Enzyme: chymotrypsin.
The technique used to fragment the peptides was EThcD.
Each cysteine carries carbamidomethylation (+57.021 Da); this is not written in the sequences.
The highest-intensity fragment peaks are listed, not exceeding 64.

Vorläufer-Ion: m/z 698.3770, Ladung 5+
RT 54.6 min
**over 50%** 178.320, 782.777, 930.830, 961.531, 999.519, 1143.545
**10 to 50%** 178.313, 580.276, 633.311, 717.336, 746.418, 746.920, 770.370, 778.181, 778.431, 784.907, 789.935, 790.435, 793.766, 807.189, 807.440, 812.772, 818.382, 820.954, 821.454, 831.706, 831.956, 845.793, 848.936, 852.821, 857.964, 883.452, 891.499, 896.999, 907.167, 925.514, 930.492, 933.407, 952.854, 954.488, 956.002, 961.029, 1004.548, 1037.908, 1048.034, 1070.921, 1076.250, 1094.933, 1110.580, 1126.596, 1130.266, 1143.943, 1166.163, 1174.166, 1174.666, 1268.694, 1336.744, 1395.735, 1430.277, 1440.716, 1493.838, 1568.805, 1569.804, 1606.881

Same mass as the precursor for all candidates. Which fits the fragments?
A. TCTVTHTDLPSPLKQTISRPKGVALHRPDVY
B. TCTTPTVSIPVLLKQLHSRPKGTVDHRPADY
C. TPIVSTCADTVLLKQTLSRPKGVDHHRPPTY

A

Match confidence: almost certain, 99%
Fragment ions:
- 580.276: c(5)
- 633.311: z(5)
- 717.336: c(6)
- 746.418: z(13)++
- 746.920: z(13)++ M+1
- 770.370: z(6)
- 782.777: z(21)+++
- 784.907: c(14)++
- 789.935: z(14)++
- 790.435: z(14)++ M+1
- 793.766: c(21)+++
- 812.772: c(22)+++
- 818.382: c(7)
- 845.793: c(23)+++
- 848.936: c(15)++
- 852.821: z(23)+++
- 883.452: z(7)
- 896.999: z(16)++
- 907.167: c(25)+++
- 933.407: c(8)
- 952.854: c(26)+++
- 954.488: z(8)
- 956.002: c(17)++
- 961.029: z(17)++
- 961.531: z(17)++ M+1
- 999.519: c(18)++
- 1070.921: z(29)+++
- 1076.250: y(29)+++
- 1110.580: z(10)
- 1126.596: y(10)
- 1143.545: c(10)
- 1336.744: z(12)+H
- 1440.716: c(13)
- 1568.805: c(14)
- 1569.804: c(14) M+1